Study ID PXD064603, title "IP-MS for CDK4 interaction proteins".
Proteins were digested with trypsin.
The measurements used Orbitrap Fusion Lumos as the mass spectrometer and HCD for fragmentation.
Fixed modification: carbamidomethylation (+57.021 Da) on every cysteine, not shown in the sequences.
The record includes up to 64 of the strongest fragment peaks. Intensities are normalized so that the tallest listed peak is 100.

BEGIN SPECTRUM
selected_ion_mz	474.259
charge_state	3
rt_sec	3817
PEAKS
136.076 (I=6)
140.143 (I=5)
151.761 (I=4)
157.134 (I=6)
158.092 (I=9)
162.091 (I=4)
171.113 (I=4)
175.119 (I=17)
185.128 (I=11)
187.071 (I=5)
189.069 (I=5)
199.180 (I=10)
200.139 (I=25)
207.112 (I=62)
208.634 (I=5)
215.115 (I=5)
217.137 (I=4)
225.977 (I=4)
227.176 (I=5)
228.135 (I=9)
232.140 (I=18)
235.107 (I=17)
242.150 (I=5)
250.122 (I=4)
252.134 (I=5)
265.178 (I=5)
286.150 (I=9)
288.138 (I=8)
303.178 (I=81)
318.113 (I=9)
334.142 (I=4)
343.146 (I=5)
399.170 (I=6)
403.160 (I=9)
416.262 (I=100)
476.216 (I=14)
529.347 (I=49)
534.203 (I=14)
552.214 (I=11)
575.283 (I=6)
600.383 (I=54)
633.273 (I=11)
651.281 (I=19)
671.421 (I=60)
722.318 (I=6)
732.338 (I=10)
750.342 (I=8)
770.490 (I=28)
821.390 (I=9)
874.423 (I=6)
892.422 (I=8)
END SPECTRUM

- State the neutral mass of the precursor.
  It is 1419.755 Da, since (m/z − 1.00728) × 3 gives that value.

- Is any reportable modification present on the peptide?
  Negative.

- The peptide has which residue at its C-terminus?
  R, that is, arginine.

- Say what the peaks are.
  416.26 is y4 | 303.18 is y3 | 207.11 is a2 | 671.42 is y7 | 600.38 is y6 | 529.35 is y5 | 770.49 is y8 | 651.28 is b6 | 232.14 is y2 | 175.12 is y1 | 235.11 is b2 | 534.20 is b5-H2O | 633.27 is b6-H2O | 185.13 is int(AL) | 552.21 is b5 | 199.18 is int(LL-CO) | 732.34 is b7-H2O | 158.09 is y1-NH3 | 821.39 is b8 | 318.11 is int(EGM) | 286.15 is y3-NH3 | 403.16 is b4-H2O | 892.42 is b9 | 288.14 is int(GMV) | 750.34 is b7 | 157.13 is int(AL-CO) | 265.18 is y5++ | 215.12 is y2-NH3 | 242.15 is int(VAA) | 227.18 is int(LL) | 208.63 is y4++ | 189.07 is int(GM) | 187.07 is int(EG) | 171.11 is int(VA) | 334.14 is int(FEG)

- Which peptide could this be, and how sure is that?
  SFEGMVVAALLAGR
Match probability: 99%

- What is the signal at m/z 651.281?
  At m/z 651.281 the ion is b6, which denotes the first 6 residues (SFEGMV), charge 1+.

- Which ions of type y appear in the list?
  y1, y2, y3, y4, y5, y6, y7 and y8.